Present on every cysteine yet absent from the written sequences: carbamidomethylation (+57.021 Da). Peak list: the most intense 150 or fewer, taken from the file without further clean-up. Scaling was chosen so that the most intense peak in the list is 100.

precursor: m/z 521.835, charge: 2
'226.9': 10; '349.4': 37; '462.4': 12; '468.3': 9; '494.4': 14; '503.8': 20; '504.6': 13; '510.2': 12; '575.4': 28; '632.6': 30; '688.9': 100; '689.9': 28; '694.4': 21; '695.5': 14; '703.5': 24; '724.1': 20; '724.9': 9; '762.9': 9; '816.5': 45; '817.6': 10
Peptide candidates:
1) ILLQLLSSR	99%
PTMs: none
Calculated monoisotopic mass: 1041.6546 Da
Explained intensity: 40%
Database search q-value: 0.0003
Order not shown by the fragments: S7-R9
Peak annotations:
m/z 816.5: y7
m/z 349.4: y3
m/z 575.4: y5
m/z 703.5: y6
m/z 694.4: b6
m/z 462.4: y4
m/z 817.6: y7 isotope
m/z 468.3: b4

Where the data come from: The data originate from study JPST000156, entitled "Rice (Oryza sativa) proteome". The sample was obtained from Oryza sativa. Shotgun proteogenomics of undifferentiated cultured rice cells to build a proteome database that maps peptides to the rice genome and finds novel gene features. Tryptic digests were analysed unfractionated or after strong cation exchange or isoelectric focusing fractionation. Experimental condition: material: undifferentiated cultured cells; extract: tryptic digest. Digestion: trypsin. The spectra were recorded on LTQ Orbitrap. Low-resolution MS/MS; allow 0.5 m/z on fragment masses.